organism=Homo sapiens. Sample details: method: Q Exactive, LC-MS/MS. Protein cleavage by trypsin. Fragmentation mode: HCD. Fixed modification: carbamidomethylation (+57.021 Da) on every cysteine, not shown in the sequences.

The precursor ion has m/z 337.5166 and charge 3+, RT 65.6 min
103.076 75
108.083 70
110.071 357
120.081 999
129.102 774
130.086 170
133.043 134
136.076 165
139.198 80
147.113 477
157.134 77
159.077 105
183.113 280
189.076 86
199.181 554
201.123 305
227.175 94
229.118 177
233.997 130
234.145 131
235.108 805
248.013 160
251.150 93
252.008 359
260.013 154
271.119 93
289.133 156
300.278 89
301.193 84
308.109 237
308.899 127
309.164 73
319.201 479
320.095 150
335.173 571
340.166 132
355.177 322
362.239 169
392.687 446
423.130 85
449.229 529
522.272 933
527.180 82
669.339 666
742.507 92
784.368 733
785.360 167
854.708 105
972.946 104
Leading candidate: LLDFCKSK
Confidence: confident
Formula: C45H75N11O13S
Bond coverage: 7 of 7
Stretches of unproven order: none
Matched peaks:
103.076 75 ?
108.083 70 ?
110.071 357 ?
120.081 999 Imm-F
129.102 774 y1-H2O
130.086 170 y1-NH3
133.043 134 Imm-C(cam)
136.076 165 ?
139.198 80 ?
147.113 477 y1
157.134 77 ?
159.077 105 ?
183.113 280 ?
189.076 86 ?
199.181 554 a2
201.123 305 int LD-CO
227.175 94 b2
229.118 177 int LD
233.997 130 ?
234.145 131 y2
235.108 805 ?
248.013 160 ?
251.150 93 ?
252.008 359 ?
260.013 154 ?
271.119 93 ?
289.133 156 int CK
300.278 89 ?
301.193 84 ?
308.109 237 int FC
308.899 127 ?
309.164 73 ?
319.201 479 ?
320.095 150 ?
335.173 571 y5^2
340.166 132 ?
355.177 322 ?
362.239 169 y3
392.687 446 y6^2
423.130 85 ?
449.229 529 y7^2
522.272 933 y4
527.180 82 ?
669.339 666 y5
742.507 92 ?
784.368 733 y6
785.360 167 ?
854.708 105 ?
972.946 104 ?